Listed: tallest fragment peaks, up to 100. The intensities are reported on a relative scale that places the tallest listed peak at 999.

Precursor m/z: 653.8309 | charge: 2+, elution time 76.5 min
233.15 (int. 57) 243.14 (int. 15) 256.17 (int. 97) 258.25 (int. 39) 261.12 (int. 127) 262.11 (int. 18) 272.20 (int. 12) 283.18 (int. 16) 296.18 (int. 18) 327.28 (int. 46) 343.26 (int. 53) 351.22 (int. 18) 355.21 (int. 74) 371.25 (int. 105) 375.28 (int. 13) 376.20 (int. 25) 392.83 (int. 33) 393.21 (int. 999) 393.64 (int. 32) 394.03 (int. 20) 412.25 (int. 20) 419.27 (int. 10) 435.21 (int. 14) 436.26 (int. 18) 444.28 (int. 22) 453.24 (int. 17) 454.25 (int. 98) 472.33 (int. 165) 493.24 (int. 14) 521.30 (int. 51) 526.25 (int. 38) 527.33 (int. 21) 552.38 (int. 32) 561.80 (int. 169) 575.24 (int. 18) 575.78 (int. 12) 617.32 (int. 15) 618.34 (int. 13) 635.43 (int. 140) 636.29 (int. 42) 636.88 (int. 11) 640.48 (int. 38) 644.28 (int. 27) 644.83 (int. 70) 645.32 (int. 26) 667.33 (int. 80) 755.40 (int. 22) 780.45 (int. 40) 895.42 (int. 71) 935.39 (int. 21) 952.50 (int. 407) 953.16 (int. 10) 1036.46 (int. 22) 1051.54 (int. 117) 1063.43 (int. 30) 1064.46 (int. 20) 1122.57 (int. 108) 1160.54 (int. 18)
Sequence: AIAVGDLDSNGFK
Conf.: very high
Chemical formula: C57H91N15O20
Monoisotopic mass: 1305.6565 Da
Matched intensity: 38%
Bond coverage: 9 of 12
Protein: VCBS repeat-containing protein (AB1Y20_021665, A0AB34JKC1)
Organism: Prymnesium parvum
Precursor neutral mass: 1305.647 Da
Fragment matches:
  351.22 y3+
  552.38 y5+
  667.33 y6+
  780.45 y7+
  895.42 y8+
  952.50 y9+
  1051.54 y10+
  526.25 y10++
  1122.57 y11+
  561.80 y11++
  256.17 b3+
  355.21 b4+
  527.33 b6+
  640.48 b7+
  755.40 b8+
  1160.54 b12+
  935.39 y9-NH3+
  327.28 a4+
  644.83 parent-H2O++

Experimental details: The analysed material came from Prymnesium parvum. Conditions of this sample: strain: 12B1; material: lyophilized cell pellet; extract: tryptic peptides (urea/SDS lysate). The proteins underwent trypsin digestion. Fragmentation: CID; instrument: Orbitrap Fusion. Fragment masses are of low resolution, good to about 0.5 m/z.